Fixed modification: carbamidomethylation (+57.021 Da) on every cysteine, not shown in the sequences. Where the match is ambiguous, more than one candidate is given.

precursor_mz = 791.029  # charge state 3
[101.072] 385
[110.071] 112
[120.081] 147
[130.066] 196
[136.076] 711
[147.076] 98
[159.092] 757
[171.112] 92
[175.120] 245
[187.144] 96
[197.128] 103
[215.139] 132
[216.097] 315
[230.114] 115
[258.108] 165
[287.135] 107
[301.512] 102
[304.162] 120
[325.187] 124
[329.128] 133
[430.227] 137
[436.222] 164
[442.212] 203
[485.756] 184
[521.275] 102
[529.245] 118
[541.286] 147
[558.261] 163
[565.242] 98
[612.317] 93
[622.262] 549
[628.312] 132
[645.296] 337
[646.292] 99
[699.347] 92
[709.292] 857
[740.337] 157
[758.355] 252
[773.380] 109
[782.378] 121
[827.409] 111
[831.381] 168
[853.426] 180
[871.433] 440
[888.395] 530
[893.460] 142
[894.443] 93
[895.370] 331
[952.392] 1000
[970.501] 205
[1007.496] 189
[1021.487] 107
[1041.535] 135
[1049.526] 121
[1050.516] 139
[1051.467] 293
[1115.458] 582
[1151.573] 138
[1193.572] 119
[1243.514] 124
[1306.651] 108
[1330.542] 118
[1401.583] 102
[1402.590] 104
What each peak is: 101.072 imm Q; 136.076 imm Y; 159.092 imm W; 171.112 internal VA; 175.120 y1; 187.144 a2; 197.128 b2-18; 215.139 b2; 216.097 internal QS; 230.114 internal TQ; 287.135 y2-17; 304.162 y2; 325.187 b3-18; 329.128 internal PCA; 430.227 b4; 442.212 internal PCAL; 558.261 y5-64; 565.242 y4; 612.317 internal PCALVA; 622.262 y5; 645.296 y6-64; 709.292 y6; 740.337 b7-18; 758.355 b7; 853.426 b8-18; 871.433 b8; 888.395 y8-64; 895.370 y7; 952.392 y8; 970.501 b9; 1041.535 b10; 1115.458 y9; 1243.514 y10; 1330.542 y11; 1401.583 y12; 1402.590 y12 M+1
Call: LTQSPCALVASQYGWSGNM(+15.99)ER
Reliability: 99%
PTMs: oxidation on M19; Formula: C100H155N29O34S2; Matched intensity: 73%; Bonds covered: 15 of 20; Measured neutral mass: 2370.065 Da; Order not fixed by the main ion series: L1-T2, Q3-S4, P5-A7, N18-M19

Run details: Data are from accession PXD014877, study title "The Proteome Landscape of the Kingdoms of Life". Conditions of this sample: organism: Gallus gallus; fraction: high-pH fraction 7. Enzymatic digestion was performed using trypsin. The fragmentation method was HCD, and the measurements were made on Q Exactive.